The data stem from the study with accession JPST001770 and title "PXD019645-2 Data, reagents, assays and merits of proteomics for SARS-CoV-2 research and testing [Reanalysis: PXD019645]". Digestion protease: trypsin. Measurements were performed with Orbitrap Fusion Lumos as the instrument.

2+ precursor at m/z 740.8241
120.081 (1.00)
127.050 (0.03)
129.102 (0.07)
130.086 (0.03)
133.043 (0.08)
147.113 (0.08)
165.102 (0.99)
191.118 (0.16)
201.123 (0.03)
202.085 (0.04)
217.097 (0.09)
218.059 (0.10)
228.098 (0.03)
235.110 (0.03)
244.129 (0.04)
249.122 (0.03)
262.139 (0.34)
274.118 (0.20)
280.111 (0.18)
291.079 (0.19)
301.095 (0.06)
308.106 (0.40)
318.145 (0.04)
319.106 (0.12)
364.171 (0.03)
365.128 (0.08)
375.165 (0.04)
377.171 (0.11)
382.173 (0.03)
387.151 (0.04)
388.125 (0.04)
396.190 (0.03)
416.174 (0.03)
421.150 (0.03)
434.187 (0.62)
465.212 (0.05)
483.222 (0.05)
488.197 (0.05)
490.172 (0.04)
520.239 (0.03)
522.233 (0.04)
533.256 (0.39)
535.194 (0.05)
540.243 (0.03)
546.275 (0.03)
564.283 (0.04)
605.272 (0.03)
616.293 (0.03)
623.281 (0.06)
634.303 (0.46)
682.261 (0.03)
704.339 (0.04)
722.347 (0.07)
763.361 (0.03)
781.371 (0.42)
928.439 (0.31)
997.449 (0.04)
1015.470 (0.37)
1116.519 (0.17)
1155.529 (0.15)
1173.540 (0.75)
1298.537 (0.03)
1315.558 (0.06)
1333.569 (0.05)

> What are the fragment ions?
147.113 is y1, 262.139 is y2, 434.187 is y4, 533.256 is y5, 634.303 is y6, 781.371 is y7, 928.439 is y8, 1015.470 is y9, 1116.519 is y10, 1173.540 is y11, 1333.569 is y12, 308.106 is b2, 365.128 is b3, 129.102 is y1-H2O, 130.086 is y1-NH3, 244.129 is y2-H2O, 416.174 is y4-H2O, 616.293 is y6-H2O, 763.361 is y7-H2O, 1155.529 is y11-H2O, 1315.558 is y12-H2O, 535.194 is b5-H2O, 682.261 is b6-H2O, 280.111 is a2, 201.123 is internal TV, 218.059 is internal C(cam)G, 249.122 is internal FT, 301.095 is internal C(cam)GT-H2O, 319.106 is internal C(cam)GT, 382.173 is internal SFF, 387.151 is internal VGDD, 396.190 is internal FFT, 483.222 is internal TSFF, 120.081 is Imm-F, 133.043 is Imm-C(cam)

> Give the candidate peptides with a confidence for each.
FC(cam)GTSFFTVGDDK (0.99)

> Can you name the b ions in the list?
b2 and b3.

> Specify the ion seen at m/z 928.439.
The ion y8 gives the peak at m/z 928.439; it corresponds to the last 8 residues (FFTVGDDK), charge 1+.

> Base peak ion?
The identity of the m/z 120.081 peak is Imm-F: the immonium ion of phenylalanine.